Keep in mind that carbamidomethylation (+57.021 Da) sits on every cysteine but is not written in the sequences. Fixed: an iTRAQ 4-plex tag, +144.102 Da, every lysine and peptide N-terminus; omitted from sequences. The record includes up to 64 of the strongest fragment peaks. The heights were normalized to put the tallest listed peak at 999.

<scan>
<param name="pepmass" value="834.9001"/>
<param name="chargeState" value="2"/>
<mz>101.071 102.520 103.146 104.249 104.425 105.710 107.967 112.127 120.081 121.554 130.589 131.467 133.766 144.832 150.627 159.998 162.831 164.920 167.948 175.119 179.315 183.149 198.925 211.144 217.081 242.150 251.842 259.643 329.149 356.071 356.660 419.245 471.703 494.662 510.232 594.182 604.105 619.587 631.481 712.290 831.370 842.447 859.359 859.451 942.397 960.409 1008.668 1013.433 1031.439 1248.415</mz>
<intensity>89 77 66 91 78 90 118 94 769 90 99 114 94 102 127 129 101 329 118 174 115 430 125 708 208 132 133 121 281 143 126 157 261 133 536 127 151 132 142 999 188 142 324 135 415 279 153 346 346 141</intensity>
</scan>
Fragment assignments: {"712.290": "b(5)", "120.081": "immonium F", "211.144": "PL internal", "510.232": "b(3)", "183.149": "PL-28 internal", "942.397": "b(7)-18", "1031.439": "b(8)", "1013.433": "b(8)-18", "859.359": "b(6)", "329.149": "y(2)", "960.409": "b(7)"}
ID: SYDSDFTAPLVFY
Reliability: 0.99
Modified residues: only the fixed ones
Elemental formula: C77[13C]3H109N14[15N]O24
Precursor error: +0.9 ppm
Bond coverage: 6 of 12
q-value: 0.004
Protein: Mitochondria-eating protein (Spata18, Q0P557)
Taxon: Mus musculus
Peptide ends: one end was not made by the enzyme

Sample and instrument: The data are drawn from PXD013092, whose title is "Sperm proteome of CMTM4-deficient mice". Sample species: Mus musculus. Protein cleavage by trypsin. The mass spectrometer used for acquisition was Q Exactive.